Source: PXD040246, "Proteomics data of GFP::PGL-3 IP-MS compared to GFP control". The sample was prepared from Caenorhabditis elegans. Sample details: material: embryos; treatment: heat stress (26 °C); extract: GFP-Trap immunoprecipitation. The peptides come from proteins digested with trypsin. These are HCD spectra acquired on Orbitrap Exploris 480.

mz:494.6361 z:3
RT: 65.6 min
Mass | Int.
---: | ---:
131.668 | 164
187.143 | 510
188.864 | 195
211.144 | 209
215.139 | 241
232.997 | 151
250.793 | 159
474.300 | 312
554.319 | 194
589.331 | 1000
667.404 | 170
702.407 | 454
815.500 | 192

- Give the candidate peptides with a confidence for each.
  TLLEPLLLDSVIR
P(correct): 99%
Alternatives: none close

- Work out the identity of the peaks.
  a2 at 187.143, int(PL) at 211.144, b2 at 215.139, y4 at 474.300, b5 at 554.319, y5 at 589.331, b6 at 667.404, y7 at 815.500

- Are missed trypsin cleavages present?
  Count: 0.